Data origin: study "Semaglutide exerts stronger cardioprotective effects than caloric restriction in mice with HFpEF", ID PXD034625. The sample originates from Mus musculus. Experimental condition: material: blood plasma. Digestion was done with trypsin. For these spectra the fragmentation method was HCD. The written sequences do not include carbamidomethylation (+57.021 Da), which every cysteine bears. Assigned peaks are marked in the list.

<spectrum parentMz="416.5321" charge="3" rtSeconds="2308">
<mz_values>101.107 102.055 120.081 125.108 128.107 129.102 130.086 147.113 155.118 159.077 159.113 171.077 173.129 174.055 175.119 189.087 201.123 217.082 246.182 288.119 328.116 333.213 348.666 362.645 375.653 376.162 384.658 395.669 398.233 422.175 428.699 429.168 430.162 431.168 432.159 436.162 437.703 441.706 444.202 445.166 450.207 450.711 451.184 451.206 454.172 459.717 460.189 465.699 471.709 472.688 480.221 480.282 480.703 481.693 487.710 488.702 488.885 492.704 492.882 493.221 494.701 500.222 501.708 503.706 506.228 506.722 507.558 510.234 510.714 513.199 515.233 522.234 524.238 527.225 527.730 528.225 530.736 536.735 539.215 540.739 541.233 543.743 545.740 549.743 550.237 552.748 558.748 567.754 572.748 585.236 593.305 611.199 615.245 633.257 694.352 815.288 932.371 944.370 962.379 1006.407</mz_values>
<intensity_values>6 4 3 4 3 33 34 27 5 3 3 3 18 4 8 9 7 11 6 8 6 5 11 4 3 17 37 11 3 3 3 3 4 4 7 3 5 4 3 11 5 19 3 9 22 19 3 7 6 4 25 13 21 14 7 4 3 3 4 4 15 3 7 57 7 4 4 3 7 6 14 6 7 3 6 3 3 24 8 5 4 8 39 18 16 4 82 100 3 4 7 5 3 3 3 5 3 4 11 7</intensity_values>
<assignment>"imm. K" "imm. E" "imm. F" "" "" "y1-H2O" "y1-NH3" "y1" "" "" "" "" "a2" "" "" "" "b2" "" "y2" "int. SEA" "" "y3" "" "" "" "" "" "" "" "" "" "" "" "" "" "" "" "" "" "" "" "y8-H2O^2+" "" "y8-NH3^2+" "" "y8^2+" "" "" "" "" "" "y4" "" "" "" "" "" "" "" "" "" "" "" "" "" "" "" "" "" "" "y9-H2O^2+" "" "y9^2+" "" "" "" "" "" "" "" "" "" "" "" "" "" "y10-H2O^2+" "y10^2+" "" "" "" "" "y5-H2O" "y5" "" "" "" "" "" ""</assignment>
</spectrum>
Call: LSEALTDFSVK + a calcium ion in place of two protons (+37.947 Da) (site open) - 90%
Protein's organism: Mus musculus